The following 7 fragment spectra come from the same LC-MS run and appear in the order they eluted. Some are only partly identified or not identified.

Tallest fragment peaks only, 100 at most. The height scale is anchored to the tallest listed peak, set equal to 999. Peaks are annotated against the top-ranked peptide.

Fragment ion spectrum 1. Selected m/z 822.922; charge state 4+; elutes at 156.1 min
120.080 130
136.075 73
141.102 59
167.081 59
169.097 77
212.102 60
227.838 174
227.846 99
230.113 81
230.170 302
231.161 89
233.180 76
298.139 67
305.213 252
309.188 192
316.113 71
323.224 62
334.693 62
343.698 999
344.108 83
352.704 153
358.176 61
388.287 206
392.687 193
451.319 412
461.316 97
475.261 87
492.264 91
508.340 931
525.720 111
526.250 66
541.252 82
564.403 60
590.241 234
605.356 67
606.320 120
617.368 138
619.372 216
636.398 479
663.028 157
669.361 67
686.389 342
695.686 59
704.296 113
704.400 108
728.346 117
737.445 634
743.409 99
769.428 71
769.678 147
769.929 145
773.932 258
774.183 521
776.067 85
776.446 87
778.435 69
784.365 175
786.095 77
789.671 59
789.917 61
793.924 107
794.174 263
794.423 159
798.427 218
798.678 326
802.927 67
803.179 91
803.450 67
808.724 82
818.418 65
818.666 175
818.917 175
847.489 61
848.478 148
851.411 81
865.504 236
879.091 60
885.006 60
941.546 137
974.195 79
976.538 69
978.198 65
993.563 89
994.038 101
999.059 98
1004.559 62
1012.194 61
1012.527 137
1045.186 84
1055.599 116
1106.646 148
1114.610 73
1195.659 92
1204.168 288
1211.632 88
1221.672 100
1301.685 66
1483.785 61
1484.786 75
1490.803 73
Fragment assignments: y2 (508.340), y4 (737.445), y3 (636.398), y1 (451.319), p-H3PO4⁴⁺+i (798.678), y16²⁺ (1204.168), whole tag (305.213), y5 (865.504), b7²⁺ (590.241), p-H3PO4⁴⁺ (798.427), y3-NH3 (619.372), b4-H3PO4²⁺ (392.687), b3-H3PO4²⁺ (309.188), b4-H3PO4 (784.365), p-NH3⁴⁺ (818.666), p-NH3⁴⁺+i (818.917), y5-NH3 (848.478), y7 (1106.646), b3-H3PO4 (617.368), y11²⁺ (941.546), b13³⁺ (728.346), y13²⁺ (1055.599), b9²⁺ (704.296), b6²⁺ (525.720), y8 (1221.672), y12²⁺ (999.059), b1 (461.316), y16-NH3²⁺ (1195.659), b1²⁺ (231.161), y6 (993.563), internal DLK(tmtpro)D (776.446), b7-H3PO4²⁺ (541.252), b15³⁺ (808.724), b16³⁺ (851.411), internal QT (230.113), internal PA (169.097), y6-NH3 (976.538), internal PAE (298.139), internal PAELD (526.250), p-H2O⁴⁺ (818.418), y5-H2O (847.489), b3²⁺ (358.176), internal QT-H2O (212.102), y10²⁺ (885.006), internal PA-CO (141.102)
Candidates:
1. (tmtpro)-RSS(ph)S(ph)PAELDLK(tmtpro)DDLQQTQGK(tmtpro) (confidence 70%)
2. (tmtpro)-RS(ph)SS(ph)PAELDLK(tmtpro)DDLQQTQGK(tmtpro) (confidence 25%)
Same sequence; the site is what is uncertain.
Observed mass: 3287.659 Da

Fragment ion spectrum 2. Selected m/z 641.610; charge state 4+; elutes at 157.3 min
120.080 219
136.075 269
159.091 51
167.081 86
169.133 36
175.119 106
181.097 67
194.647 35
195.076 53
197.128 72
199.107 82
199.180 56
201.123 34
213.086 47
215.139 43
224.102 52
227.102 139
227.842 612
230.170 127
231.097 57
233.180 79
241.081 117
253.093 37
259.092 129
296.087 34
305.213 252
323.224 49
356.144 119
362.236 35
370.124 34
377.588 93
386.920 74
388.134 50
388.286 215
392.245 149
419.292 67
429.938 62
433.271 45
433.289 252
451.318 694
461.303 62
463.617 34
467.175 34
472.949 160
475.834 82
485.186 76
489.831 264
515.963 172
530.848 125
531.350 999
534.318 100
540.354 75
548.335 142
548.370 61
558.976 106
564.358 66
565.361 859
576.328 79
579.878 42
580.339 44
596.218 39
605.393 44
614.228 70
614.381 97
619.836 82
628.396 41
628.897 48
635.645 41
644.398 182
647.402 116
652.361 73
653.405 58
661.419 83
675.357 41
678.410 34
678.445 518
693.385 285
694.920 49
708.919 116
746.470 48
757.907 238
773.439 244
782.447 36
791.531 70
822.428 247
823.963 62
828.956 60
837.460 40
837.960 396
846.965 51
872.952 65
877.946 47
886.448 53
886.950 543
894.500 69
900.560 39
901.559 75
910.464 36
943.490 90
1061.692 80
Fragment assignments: b5-H3PO4²⁺ (531.350), y2 (565.361), y1 (451.318), b10²⁺ (886.950), y3 (678.445), b10-H3PO4²⁺ (837.960), b7²⁺ (693.385), b4²⁺ (489.831), whole tag (305.213), b3²⁺ (433.289), b9²⁺ (822.428), b9-H3PO4²⁺ (773.439), b8²⁺ (757.907), b7-H3PO4²⁺ (644.398), y2-NH3 (548.335), internal PE (227.102), internal EE (259.092), internal PEE (356.144), internal EE-H2O (241.081), b8-H3PO4²⁺ (708.919), b11²⁺ (943.490), y3-NH3 (661.419), internal PE-CO (199.107), b5-H3PO4 (1061.692), internal PEEE (485.186), internal PEEEE (614.228), y4 (791.531), b11-H3PO4²⁺ (894.500), internal EE-CO (231.097), internal EEE (388.134), b10-H2O²⁺ (877.946), b2 (433.271), b5²⁺ (580.339), b6-H3PO4²⁺ (579.878), b1 (362.236), internal EEE-H2O (370.124)
Candidates:
1. (tmtpro)-GAK(tmtpro)LT(ph)PEEEEILNK(tmtpro) (confidence 99%)
Chemical formula: C92[13C]21H191N20[15N]6O37P
Matched intensity: 59%
Cleavages seen: 12 of 13
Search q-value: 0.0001
Observed mass: 2562.411 Da
Order not fixed by the main ion series: P6-E7

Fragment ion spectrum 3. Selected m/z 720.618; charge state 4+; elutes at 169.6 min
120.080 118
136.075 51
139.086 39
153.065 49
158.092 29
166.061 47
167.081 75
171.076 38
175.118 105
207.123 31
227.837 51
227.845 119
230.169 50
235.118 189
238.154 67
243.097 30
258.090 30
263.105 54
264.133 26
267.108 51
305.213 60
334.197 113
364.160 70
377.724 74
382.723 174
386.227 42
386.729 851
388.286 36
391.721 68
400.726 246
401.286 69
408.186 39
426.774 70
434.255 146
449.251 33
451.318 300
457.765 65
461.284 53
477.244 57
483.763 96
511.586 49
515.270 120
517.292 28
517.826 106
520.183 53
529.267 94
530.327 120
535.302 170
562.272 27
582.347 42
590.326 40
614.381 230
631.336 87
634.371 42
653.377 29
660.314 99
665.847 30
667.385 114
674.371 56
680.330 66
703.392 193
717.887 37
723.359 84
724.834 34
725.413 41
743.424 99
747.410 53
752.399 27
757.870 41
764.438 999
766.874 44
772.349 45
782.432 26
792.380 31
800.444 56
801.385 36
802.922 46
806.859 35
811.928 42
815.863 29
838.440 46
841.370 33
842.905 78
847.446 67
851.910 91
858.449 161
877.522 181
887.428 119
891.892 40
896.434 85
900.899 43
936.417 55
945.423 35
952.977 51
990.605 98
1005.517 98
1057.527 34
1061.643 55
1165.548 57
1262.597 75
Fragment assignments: y6 (764.438), y7 (877.522), y6²⁺ (382.723), y4 (530.327), y5 (667.385), y5²⁺ (334.197), b4-H3PO4²⁺ (517.826), y1 (175.118), y8 (990.605), b5²⁺ (631.336), b11-H3PO4²⁺ (896.434), b7-H3PO4²⁺ (723.359), internal PHE (364.160), b2²⁺ (426.774), y3 (401.286), whole tag (305.213), internal IPHE (477.244), y9 (1061.643), b11-H2O²⁺ (936.417), b3-H3PO4²⁺ (461.284), y6-NH3 (747.410), b12-H3PO4²⁺ (952.977), b7²⁺ (772.349), b8-H3PO4²⁺ (766.874), b10-H2O²⁺ (900.899), b5-H3PO4²⁺ (582.347), internal PHELI (590.326), y13-NH3²⁺ (717.887), y14-NH3²⁺ (801.385), b8-H2O²⁺ (806.859), b11²⁺ (945.423), b6-H3PO4²⁺ (665.847), b8²⁺ (815.863), y1-NH3 (158.092)
Candidates:
1. (tmtpro)-K(tmtpro)DS(ph)LES(ph)DSSTAIIPHELIR (confidence 99%)
Chemical formula: C106[13C]14H203N27[15N]4O45P2
Matched intensity: 37%
Cleavages seen: 12 of 18
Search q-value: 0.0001
Observed mass: 2878.443 Da
Order not fixed by the main ion series: K1-D2, S3-E5, S6-D7, S9-T10

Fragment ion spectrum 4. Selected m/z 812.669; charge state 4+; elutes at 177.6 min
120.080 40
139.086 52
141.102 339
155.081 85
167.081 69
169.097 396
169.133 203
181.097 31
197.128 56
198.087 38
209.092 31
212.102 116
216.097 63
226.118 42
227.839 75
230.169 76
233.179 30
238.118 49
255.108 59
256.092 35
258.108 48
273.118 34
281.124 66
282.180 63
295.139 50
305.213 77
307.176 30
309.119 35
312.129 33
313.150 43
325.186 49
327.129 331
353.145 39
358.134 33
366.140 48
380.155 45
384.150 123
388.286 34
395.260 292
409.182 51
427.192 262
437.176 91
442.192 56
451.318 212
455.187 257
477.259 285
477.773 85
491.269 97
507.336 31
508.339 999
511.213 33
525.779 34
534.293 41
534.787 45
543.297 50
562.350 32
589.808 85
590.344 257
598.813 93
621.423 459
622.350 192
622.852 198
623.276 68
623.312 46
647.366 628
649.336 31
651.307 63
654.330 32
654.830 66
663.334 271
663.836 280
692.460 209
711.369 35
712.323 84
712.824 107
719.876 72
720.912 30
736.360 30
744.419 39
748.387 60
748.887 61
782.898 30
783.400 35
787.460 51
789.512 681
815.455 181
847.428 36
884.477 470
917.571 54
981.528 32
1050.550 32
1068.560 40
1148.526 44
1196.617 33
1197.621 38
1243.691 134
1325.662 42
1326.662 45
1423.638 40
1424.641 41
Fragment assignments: y2 (508.339), y5 (789.512), b4 (647.366), b7-H3PO4 (884.477), y3 (621.423), internal PA (169.097), internal PA-CO (141.102), internal PGGD (327.129), y5²⁺ (395.260), b2 (477.259), internal PGGDGA (455.187), b3 (590.344), y1 (451.318), y4 (692.460), internal PV-CO (169.133), y11²⁺+i (622.852), y11²⁺ (622.350), b6 (815.455), y11 (1243.691), internal PGGDG (384.150), internal PGG (212.102), internal GP (155.081), whole tag (305.213), internal SQ (216.097), internal PAL (282.180), internal GSQ-H2O (255.108), internal PV (197.128), internal PSQE (442.192), y7 (917.571), a6 (787.460), internal PSQ-H2O (295.139), internal QPV (325.186), internal QE (258.108), b11-H3PO4+i (1326.662), b9-H2O (1148.526), internal PSQ (313.150), b11-H3PO4 (1325.662), internal QP (226.118), b11+i (1424.641), b9-H3PO4 (1068.560), b11 (1423.638), b5 (744.419), internal SQ-H2O (198.087), b10-H3PO4+i (1197.621), internal GSQ (273.118), b10-H3PO4 (1196.617), a3 (562.350), b8-H3PO4 (981.528)
Candidates:
1. (tmtpro)-GDLGPAS(ph)PSQELGSQPVPGGDGAPALGK(tmtpro) (confidence 99%)
Chemical formula: C125[13C]14H226N33[15N]4O49P
Matched intensity: 71%
Cleavages seen: 13 of 27
Observed mass: 3246.647 Da
Order not fixed by the main ion series: G1-D2, S7-E11, L12-V17, P18-D21, G22-A23

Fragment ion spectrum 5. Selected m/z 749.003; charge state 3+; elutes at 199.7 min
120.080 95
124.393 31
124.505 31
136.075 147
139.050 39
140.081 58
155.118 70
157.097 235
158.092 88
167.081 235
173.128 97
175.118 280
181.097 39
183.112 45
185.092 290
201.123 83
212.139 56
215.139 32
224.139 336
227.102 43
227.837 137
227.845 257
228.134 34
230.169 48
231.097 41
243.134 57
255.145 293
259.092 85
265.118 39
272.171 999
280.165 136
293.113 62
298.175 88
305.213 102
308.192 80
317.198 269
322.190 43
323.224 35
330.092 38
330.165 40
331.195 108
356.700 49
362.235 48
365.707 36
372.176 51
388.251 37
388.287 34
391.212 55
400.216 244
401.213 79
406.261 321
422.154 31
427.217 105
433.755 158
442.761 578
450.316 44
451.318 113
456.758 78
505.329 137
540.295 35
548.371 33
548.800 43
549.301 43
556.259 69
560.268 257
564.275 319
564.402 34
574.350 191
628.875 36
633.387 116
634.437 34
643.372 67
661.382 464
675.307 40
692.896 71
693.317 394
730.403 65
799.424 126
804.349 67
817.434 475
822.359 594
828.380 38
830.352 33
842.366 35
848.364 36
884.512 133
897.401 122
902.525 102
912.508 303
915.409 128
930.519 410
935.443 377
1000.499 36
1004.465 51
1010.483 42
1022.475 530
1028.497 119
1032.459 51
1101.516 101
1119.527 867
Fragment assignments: y2 (272.171), y9 (1119.527), y6 (822.359), y8 (1022.475), b4-H3PO4 (661.382), y5 (693.317), y7 (935.443), b1 (406.261), y4 (564.275), y2-NH3 (255.145), internal PS (185.092), y1 (175.118), y9²⁺ (560.268), internal PS-H2O (167.081), internal PS-CO (157.097), b3-H3PO4 (574.350), imm Y (136.075), b2 (505.329), internal SLP-H2O (280.165), b6-H3PO4 (915.409), b7-H3PO4 (1028.497), internal PSLE (427.217), whole tag (305.213), y9-H2O (1101.516), internal SL-CO (173.128), internal SLP (298.175), y1-NH3 (158.092), internal EE (259.092), internal SL (201.123), y3 (401.213), internal PSLEE (556.259), y6-H2O (804.349), internal EY (293.113), internal LE (243.134), internal LEE (372.176), y8-H2O (1004.465), internal SL-H2O (183.112), internal EP (227.102), internal EE-CO (231.097), y5-H2O (675.307), internal SLE (330.165), internal EY-CO (265.118), b5-H3PO4 (828.380), internal LE-CO (215.139), internal EEY (422.154)
Candidates:
1. (tmtpro)-TVS(ph)SS(ph)SLPSLEEYEPR (confidence 45%)
2. (tmtpro)-TVS(ph)SSS(ph)LPSLEEYEPR (confidence 35%)
3. (tmtpro)-TVSS(ph)S(ph)SLPSLEEYEPR (confidence 10%)
4. (tmtpro)-TVSS(ph)SS(ph)LPSLEEYEPR (confidence 5%)
Same sequence; the site is what is uncertain.
Observed mass: 2243.987 Da

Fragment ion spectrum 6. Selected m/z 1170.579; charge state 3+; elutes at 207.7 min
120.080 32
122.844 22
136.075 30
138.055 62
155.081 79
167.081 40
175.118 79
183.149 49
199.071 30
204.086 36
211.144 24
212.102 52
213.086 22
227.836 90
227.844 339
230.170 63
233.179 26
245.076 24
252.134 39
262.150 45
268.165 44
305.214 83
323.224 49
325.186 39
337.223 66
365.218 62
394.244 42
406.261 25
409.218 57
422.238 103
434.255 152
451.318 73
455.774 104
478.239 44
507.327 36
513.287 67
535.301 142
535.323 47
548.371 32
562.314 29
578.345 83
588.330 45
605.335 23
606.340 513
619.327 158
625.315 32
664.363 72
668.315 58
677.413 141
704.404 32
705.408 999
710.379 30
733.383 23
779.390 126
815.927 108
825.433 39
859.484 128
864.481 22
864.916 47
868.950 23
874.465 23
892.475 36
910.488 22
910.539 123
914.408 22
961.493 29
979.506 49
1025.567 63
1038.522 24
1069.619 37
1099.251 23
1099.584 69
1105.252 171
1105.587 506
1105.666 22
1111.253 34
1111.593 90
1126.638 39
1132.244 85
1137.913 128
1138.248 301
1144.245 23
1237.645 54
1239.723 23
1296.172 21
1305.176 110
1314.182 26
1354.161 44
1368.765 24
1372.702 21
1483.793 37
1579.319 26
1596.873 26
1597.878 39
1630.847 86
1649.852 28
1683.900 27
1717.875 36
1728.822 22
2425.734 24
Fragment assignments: b4 (705.408), b3 (606.340), p-H3PO4³⁺+i (1138.248), y8-H3PO4²⁺ (619.327), b1 (434.255), b2 (535.301), a4 (677.413), b6 (859.484), p-H3PO4³⁺ (1137.913), y5-H3PO4 (910.539), y5-H3PO4²⁺ (455.774), internal PGPLG (422.238), a3 (578.345), whole tag (305.214), y1 (175.118), internal PG (155.081), y6-H3PO4²⁺ (513.287), y6-H3PO4 (1025.567), internal PGPL (365.218), y8²⁺ (668.315), y3 (409.218), y8-H3PO4 (1237.645), internal PN (212.102), internal PL-CO (183.149), y12-H3PO4²⁺ (864.916), internal PGPLGI (535.323), y2 (262.150), b3-H2O (588.330), y4-H3PO4 (478.239), y22-H3PO4²⁺ (1354.161), internal AVP (268.165), b9 (1126.638), internal PGP (252.134), b13+i (1597.878), internal PNL (325.186), b12 (1483.793), b8 (1069.619), imm F (120.080), internal PLGIED (625.315), b14 (1683.900), b13 (1596.873), a1 (406.261), b11 (1368.765), internal ED (245.076), internal PL (211.144), b10 (1239.723), internal PD (213.086), y12-H3PO4 (1728.822)
Candidates:
1. (tmtpro)-ETAVPGPLGIEDISPNLS(ph)PDDK(tmtpro)S(ph)FSR (confidence 99%)
Chemical formula: C135[13C]14H241N33[15N]4O55P2
Matched intensity: 59%
Cleavages seen: 16 of 25
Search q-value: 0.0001
Observed mass: 3508.715 Da
Order not fixed by the main ion series: P5-G6, P7-L8, P15-S18, P19-S23

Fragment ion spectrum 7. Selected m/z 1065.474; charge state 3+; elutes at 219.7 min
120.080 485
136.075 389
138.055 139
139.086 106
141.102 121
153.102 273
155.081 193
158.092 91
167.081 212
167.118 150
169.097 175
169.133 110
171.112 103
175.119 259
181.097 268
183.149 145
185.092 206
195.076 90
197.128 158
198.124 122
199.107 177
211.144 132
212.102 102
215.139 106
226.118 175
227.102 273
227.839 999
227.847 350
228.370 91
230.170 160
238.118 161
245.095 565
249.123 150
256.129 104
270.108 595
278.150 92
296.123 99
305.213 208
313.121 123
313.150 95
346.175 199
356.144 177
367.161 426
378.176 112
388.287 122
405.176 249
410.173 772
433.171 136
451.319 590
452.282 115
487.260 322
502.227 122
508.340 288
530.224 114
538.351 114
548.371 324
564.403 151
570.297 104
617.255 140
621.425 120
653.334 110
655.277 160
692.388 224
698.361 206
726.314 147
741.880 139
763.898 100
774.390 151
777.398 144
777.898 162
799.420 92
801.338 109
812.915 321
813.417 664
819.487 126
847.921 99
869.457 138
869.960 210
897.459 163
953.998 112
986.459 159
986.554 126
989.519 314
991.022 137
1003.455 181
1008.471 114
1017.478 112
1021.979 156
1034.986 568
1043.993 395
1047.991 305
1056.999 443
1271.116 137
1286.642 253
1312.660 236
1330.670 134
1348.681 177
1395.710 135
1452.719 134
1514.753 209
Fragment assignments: y3 (410.173), imm F (120.080), b12²⁺ (812.915), b13²⁺+i (869.960), whole tag (305.213), b9²⁺ (698.361), y3-CH4SO (346.175), b11²⁺+i (777.898), y2-CH4SO (249.123), b11²⁺ (777.398), b10²⁺ (741.880), b13²⁺ (869.457), b9 (1395.710), b6 (986.554), y2 (313.121)
Candidates:
1. (tmtpro)-AELRPDFFDSAAIIEDDS(ph)GFGM(ox)PM(ox)F (confidence 90%)
Chemical formula: C133[13C]7H206N29[15N]2O48PS2
Matched intensity: 17%
Cleavages seen: 8 of 24
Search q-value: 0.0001
Observed mass: 3193.400 Da
Order not fixed by the main ion series: A1-D6, F7-D9, I14-M22, M24-F25

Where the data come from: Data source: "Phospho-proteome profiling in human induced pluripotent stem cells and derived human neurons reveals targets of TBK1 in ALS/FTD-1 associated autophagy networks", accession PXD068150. The material is from Homo sapiens. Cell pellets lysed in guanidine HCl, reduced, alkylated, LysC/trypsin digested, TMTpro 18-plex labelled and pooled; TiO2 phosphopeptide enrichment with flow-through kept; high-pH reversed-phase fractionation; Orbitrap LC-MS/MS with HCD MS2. Sample conditions: method: TMTpro 18-plex, Orbitrap HCD MS2. The proteins had been digested by trypsin. These are HCD spectra.